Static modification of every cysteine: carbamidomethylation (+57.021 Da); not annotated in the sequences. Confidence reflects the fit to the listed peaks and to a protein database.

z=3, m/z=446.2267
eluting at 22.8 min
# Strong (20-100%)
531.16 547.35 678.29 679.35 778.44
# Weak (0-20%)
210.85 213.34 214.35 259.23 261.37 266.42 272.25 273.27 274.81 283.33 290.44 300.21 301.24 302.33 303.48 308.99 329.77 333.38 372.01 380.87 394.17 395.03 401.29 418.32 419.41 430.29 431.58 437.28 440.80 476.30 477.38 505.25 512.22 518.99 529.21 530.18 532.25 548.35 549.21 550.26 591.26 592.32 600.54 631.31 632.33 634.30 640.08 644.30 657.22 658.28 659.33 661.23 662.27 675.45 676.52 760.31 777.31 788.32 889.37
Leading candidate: HYFTLQEDRK, probability 0.99
Theoretical neutral mass: 1335.6571 Da
Mass error: +0.8 ppm
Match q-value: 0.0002
Organism: Bacillus subtilis
Residues whose order the peaks leave open: H1-Y2, F3-T4, R9-K10
Fragment ions: 303.48 [y2]; 418.32 [y3]; 547.35 [y4]; 675.45 [y5]; 518.99 [y8++]; 301.24 [b2]; 549.21 [b4]; 430.29 [b3-H2O]; 273.27 [a2]; 548.35 [y4 iso1]; 550.26 [b4 iso1]; 676.52 [y5 iso1]

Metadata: Sample species: Bacillus subtilis subsp. subtilis NCIB 3610 = ATCC 6051 = DSM 10. Digestion was done with trypsin. Fragmentation was done with HCD. The fragment scans are low resolution (about ±0.5 m/z).